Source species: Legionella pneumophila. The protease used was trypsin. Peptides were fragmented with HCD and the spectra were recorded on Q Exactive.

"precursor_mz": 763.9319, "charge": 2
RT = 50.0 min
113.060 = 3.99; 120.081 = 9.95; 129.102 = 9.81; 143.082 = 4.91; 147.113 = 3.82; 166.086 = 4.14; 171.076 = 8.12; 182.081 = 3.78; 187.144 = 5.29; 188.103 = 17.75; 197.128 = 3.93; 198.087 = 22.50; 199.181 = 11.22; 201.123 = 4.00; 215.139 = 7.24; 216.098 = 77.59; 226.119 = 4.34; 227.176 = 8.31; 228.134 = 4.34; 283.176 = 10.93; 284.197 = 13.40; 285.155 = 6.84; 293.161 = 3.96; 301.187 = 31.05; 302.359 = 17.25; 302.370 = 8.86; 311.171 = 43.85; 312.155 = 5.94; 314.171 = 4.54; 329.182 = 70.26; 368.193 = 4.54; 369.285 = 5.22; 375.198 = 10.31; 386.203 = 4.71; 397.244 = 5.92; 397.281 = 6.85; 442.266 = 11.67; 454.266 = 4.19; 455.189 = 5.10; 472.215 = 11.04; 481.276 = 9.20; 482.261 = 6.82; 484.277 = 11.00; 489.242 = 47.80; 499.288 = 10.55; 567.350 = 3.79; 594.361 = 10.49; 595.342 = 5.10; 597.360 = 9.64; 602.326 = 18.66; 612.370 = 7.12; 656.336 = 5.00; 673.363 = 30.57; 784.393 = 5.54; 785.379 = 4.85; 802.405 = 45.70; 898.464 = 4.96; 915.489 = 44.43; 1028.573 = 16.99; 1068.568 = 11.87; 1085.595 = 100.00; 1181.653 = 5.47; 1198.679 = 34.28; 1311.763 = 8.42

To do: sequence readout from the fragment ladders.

Precursor record: m/z 763.9319 | charge 2+ | neutral mass 1525.849 Da.

y series, C-terminal residue first, counted from water plus a proton (19.018):
y1 147.113: +128.095 = K
y3 375.198: +228.085 = a gap that could be M + P, or N + N
y4 489.242: +114.044 = N
y5 602.326: +113.084 = L/I
y6 673.363: +71.037 = A
y7 802.405: +129.042 = E
y8 915.489: +113.084 = L/I
y9 1028.573: +113.084 = L/I
y10 1085.595: +57.022 = G
y11 1198.679: +113.084 = L/I
y12 1311.763: +113.084 = L/I
Remainder from the last y ion to MH+: 215.09 = a gap that could be N + T, or Q + S

b ions: N-terminus first, starting mass one proton (1.007):
b2 216.098: +215.091 = a gap that could be N + T, or Q + S
b3 329.182: +113.084 = L/I
b4 442.266: +113.084 = L/I
b5 499.288: +57.022 = G
b6 612.370: +113.082 = L/I

Partial sequence: (215.091 Da)LLGLLEALN(228.085 Da)K. L stands for leucine or isoleucine, which have the same mass.

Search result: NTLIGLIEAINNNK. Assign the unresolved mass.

215.091 Da is NT, whose residues add up to 215.091.
228.085 Da is NN, whose residues add up to 228.086.
Peptide mass: 1525.846 Da (calculated).

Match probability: 99%
Annotation:
  147.11 y1
  375.20 y3
  489.24 y4
  602.33 y5
  673.36 y6
  802.41 y7
  915.49 y8
  1028.57 y9
  1085.60 y10
  1198.68 y11
  1311.76 y12
  216.10 b2
  329.18 b3
  442.27 b4
  499.29 b5
  612.37 b6
  129.10 y1-H2O
  472.22 y4-NH3
  656.34 y6-NH3
  784.39 y7-H2O
  785.38 y7-NH3
  898.46 y8-NH3
  1068.57 y10-NH3
  1181.65 y11-NH3
  198.09 b2-H2O
  311.17 b3-H2O
  312.16 b3-NH3
  481.28 b5-H2O
  482.26 b5-NH3
  594.36 b6-H2O
  595.34 b6-NH3
  188.10 a2
  301.19 a3
  187.14 int(TL-CO)
  197.13 int(TL-H2O)
  199.18 int(LI-CO)
  215.14 int(TL)
  227.18 int(LI)
  228.13 int(IN)
  284.20 int(LIG)
  314.17 int(IEA)
  397.28 int(LIGL)